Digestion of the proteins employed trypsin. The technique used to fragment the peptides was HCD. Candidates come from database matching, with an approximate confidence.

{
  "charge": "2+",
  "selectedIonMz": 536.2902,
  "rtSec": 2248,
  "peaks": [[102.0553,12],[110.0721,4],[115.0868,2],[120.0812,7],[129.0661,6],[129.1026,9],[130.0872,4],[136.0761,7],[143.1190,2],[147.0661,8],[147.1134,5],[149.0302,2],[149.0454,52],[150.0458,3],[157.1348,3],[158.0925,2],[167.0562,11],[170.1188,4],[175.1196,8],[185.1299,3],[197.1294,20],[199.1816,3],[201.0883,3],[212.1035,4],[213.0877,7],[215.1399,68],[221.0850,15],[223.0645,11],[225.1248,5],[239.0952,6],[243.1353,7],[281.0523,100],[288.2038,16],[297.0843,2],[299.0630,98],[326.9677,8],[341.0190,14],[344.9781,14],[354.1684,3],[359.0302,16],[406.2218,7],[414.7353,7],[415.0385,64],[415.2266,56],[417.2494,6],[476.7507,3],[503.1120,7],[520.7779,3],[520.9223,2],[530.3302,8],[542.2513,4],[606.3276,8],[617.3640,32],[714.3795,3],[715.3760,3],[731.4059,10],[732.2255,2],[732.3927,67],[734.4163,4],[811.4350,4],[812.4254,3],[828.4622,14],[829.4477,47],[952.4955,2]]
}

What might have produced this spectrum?
EIPN(deam)SLEIR
Estimated probability: 99%

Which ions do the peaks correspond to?
m/z 102.0553: a1
m/z 158.0925: y1-NH3
m/z 175.1196: y1
m/z 215.1399: a2
m/z 225.1248: b2-H2O
m/z 243.1353: b2
m/z 288.2038: y2
m/z 406.2218: y7-H2O^2+
m/z 415.2266: y7^2+
m/z 417.2494: y3
m/z 530.3302: y4
m/z 542.2513: b5
m/z 617.3640: y5
m/z 714.3795: y6-H2O
m/z 732.3927: y6
m/z 811.4350: y7-H2O
m/z 812.4254: y7-NH3
m/z 829.4477: y7

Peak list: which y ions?
y1, y2, y3, y4, y5, y6 and y7.

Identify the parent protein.
Rotenone-insensitive NADH-ubiquinone oxidoreductase, mitochondrial (NDI1, P32340), residues 197 to 205.